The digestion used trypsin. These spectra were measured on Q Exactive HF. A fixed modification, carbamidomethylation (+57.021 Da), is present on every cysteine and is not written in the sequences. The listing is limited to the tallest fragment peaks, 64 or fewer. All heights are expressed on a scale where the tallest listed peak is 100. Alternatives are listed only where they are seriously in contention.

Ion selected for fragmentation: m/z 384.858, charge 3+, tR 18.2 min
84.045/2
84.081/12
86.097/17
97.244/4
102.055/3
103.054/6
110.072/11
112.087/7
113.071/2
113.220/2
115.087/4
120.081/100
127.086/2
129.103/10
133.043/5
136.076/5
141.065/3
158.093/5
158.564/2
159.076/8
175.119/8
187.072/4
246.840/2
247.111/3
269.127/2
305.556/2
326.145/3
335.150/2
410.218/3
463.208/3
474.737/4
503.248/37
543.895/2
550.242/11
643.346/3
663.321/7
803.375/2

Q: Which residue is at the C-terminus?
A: That is arginine (R).

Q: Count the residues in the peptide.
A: Residues: 10.

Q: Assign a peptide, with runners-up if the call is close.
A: FGERLSGACR (secure)

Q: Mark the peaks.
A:
F immonium: 120.08
y9++: 503.25
L/I immonium: 86.10
y5: 550.24
y1: 175.12
internal GE-CO: 159.08
y6: 663.32
R-NH3 immonium: 112.09
y1-NH3: 158.09
C(cam) immonium: 133.04
y8++: 474.74
internal GE: 187.07
y4: 463.21
y7++: 410.22
E immonium: 102.06
E-H2O immonium: 84.05
y2: 335.15

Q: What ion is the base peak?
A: m/z 120.081 represents F immonium, namely the immonium ion of phenylalanine.

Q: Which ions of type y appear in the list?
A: y1, y2, y4, y5, y6, y7, y8 and y9.